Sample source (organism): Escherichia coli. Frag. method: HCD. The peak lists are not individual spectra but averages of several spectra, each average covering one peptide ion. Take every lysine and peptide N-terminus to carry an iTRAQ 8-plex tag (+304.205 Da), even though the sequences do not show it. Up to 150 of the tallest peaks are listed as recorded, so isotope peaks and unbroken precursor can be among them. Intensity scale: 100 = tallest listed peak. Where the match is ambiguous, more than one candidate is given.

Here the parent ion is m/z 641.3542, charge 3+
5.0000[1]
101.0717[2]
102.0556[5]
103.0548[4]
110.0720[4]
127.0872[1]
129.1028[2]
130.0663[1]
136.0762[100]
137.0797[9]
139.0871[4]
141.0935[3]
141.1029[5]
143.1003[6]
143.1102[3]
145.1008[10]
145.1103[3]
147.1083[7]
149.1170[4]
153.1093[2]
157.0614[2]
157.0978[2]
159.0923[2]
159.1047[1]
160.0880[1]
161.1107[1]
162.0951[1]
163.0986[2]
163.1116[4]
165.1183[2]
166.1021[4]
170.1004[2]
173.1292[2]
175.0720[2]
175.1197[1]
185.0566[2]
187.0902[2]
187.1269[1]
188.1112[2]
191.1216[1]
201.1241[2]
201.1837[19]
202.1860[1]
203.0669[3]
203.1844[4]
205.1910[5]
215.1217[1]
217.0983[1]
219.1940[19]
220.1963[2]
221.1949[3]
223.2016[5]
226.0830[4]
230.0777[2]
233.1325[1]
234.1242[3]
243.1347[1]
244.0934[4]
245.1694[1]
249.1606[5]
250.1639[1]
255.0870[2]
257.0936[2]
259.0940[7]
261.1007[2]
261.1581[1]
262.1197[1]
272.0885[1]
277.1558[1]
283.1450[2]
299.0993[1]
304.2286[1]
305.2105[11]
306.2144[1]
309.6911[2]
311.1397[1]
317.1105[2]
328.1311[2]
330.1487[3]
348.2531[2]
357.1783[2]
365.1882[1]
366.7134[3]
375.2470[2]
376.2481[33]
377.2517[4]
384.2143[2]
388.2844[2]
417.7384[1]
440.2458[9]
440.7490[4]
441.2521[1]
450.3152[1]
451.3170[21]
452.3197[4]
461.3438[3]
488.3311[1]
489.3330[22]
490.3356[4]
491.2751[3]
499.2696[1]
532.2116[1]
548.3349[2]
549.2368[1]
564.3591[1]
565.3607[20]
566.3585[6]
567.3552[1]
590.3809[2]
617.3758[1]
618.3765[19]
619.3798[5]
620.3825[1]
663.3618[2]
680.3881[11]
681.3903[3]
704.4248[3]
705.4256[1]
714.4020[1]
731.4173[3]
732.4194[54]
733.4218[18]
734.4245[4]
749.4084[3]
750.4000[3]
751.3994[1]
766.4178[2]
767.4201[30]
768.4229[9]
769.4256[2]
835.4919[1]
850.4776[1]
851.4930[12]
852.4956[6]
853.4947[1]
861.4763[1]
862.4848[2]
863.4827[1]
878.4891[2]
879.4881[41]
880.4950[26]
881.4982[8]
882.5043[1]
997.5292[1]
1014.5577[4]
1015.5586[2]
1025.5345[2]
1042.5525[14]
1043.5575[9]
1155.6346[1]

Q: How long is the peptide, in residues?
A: 11 residues long.

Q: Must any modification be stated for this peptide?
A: Yes. Mods: deamidation on N9.

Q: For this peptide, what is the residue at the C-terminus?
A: Lysine, i.e. K.

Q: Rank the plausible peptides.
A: AIENFYISN(+0.98)NK
Confidence: 98%

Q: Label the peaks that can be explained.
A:
mz,ion
102.0556,imm. E
136.0762,imm. Y
137.0797,imm. Y iso1
173.1292,int IS-CO
175.0720,int SN(+0.98)-CO
185.0566,int SN(+0.98)-H2O
201.1241,int IS
203.0669,int SN(+0.98)
226.0830,int EN-H2O
230.0777,int N(+0.98)N
234.1242,int NF-CO
243.1347,int IE
244.0934,int EN
249.1606,int YI-CO
250.1639,int YI-CO iso1
262.1197,int NF
277.1558,int YI
283.1450,int FY-CO
299.0993,int SN(+0.98)N-H2O
305.2105,cleaved tag
306.2144,cleaved tag iso1
311.1397,int FY
317.1105,int SN(+0.98)N
348.2531,a1
357.1783,int IEN
376.2481,b1
377.2517,b1 iso1
384.2143,y4^2
451.3170,y1
452.3197,y1 iso1
461.3438,a2
489.3330,b2
490.3356,b2 iso1
548.3349,y2-NH3
565.3607,y2
566.3585,y2 iso1
567.3552,y2 iso2
590.3809,a3
618.3765,b3
619.3798,b3 iso1
620.3825,b3 iso2
663.3618,y3-NH3
680.3881,y3
681.3903,y3 iso1
704.4248,a4
705.4256,a4 iso1
714.4020,b4-H2O
732.4194,b4
733.4218,b4 iso1
734.4245,b4 iso2
749.4084,y4-H2O
750.4000,y4-NH3
751.3994,y4-NH3 iso1
767.4201,y4
768.4229,y4 iso1
769.4256,y4 iso2
851.4930,a5
852.4956,a5 iso1
853.4947,a5 iso2
861.4763,b5-H2O
879.4881,b5
880.4950,b5 iso1
881.4982,b5 iso2
882.5043,b5 iso3
1014.5577,a6
1015.5586,a6 iso1
1042.5525,b6
1043.5575,b6 iso1
1155.6346,b7

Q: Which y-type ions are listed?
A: y1, y2, y3 and y4.